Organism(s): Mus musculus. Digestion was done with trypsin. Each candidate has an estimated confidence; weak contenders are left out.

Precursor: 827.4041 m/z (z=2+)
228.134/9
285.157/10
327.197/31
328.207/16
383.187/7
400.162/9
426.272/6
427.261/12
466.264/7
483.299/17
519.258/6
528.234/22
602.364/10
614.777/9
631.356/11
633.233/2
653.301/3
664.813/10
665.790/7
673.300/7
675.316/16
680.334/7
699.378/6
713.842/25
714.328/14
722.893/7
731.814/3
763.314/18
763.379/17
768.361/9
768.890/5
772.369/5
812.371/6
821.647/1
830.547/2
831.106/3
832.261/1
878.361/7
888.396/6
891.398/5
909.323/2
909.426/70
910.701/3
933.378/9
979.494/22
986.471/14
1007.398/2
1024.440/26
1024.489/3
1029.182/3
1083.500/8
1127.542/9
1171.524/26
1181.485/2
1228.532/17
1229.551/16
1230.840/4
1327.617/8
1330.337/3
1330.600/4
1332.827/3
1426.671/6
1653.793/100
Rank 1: (+57.02)-AVVVGFDPHFSYMK (fairly confident)
PTMs: carbamidomethylation on the N-terminus; Formula: C78H112N18O20S; Theoretical neutral mass: 1652.8021 Da; Explained intensity: 42%; Bonds covered: 9 of 13; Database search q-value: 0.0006; Protein's organism: Mus musculus; Neutral mass: 1652.794 Da; Order not shown by the fragments: F10-K14
Fragment matches: b_2 (228.134), b_3 (327.197), b_4 (426.272), b_5 (483.299), y_10++ (614.777), y_5 (675.316), y_12++ (713.842), y_13++ (763.379), y_6 (812.371), y_7 (909.426), b_9 (979.494), y_8 (1024.440), y_9 (1171.524), y_10 (1228.532), y_11 (1327.617), y_12 (1426.671)